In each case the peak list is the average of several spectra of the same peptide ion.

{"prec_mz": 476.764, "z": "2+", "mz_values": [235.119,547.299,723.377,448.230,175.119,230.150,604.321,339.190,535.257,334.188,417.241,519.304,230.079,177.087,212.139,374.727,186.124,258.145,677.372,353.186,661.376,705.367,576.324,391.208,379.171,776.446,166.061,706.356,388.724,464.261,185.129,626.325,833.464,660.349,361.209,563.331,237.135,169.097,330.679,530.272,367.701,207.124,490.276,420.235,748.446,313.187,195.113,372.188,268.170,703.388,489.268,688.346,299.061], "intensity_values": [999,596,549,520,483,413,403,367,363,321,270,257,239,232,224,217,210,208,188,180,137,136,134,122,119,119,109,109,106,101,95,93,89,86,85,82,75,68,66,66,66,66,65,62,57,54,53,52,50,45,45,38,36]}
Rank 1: TKPHVNVGT, 99%
Modifications: none; Elemental formula: C41H69N13O13; Bond coverage: 7 of 8
Fragment annotation: 177.087 y2, 212.139 b2-18, 230.150 b2, 258.145 y3-18, 313.187 int. VNV, 330.679 b6-17^2+, 334.188 int. PHV, 339.190 b6^2+, 353.186 y7-18^2+, 372.188 y4-18, 388.724 b7^2+, 448.230 int. PHVN, 464.261 b4, 489.268 y5, 547.299 int. PHVNV, 563.331 b5, 604.321 int. PHVNVG, 626.325 y6, 660.349 b6-17, 677.372 b6, 705.367 y7-18, 706.356 y7-17, 723.377 y7, 748.446 a7, 776.446 b7, 833.464 b8

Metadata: Sampled organism(s): Escherichia coli. The method of fragmentation was HCD.